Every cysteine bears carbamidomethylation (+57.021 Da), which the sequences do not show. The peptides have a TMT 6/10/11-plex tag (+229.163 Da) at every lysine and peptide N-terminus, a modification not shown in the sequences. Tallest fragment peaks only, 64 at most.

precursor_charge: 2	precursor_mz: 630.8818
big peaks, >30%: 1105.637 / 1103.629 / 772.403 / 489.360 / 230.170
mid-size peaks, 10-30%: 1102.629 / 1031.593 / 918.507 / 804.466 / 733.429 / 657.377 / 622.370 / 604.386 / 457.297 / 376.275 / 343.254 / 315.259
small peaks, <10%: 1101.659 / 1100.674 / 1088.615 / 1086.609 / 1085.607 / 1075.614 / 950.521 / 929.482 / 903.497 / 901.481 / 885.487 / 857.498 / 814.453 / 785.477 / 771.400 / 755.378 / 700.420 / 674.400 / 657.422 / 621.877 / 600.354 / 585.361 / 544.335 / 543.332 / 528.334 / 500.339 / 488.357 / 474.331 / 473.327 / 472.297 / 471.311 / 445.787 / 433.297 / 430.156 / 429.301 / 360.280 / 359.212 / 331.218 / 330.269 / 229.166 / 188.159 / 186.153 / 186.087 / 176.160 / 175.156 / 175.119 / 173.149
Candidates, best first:
#1 LNAEDIK | confident
Chemical formula: C50[13C]8H99N11[15N]2O17
Calculated mass: 1259.7491 Da
Bond coverage: 6 of 6
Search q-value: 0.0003
Source protein: ATP-citrate synthase (Acly, P16638)
Species: Rattus norvegicus
What each peak is: y1 (376.275); y2 (489.360); y3 (604.386); y4 (733.429); y5 (804.466); y6 (918.507); b1 (343.254); b2 (457.297); b3 (528.334); b4 (657.377); b5 (772.403); b6 (885.487); y6-NH3 (901.481); b5-NH3 (755.378); a1 (315.259); a2 (429.301); a3 (500.339); a6 (857.498); parent-H2O++ (621.877); parent-NH3++ (622.370); internal-NA (186.087); internal-NAED (430.156); whole tag (230.170)

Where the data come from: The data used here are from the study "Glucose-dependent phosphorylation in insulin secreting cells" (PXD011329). Source species: Rattus norvegicus. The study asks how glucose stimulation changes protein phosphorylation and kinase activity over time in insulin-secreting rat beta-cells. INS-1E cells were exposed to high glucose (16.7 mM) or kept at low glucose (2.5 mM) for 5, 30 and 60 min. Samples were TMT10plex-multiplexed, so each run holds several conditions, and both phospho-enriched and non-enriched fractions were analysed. Sample details: strain: INS-1E; material: cell lysate; medium: Krebs-Ringer bicarbonate HEPES buffer; multiplexed conditions: high glucose 16.7 mM and low glucose 2.5 mM at 5, 30 and 60 min. Enzyme used for proteolysis: trypsin. The instrument used was LTQ Orbitrap Elite.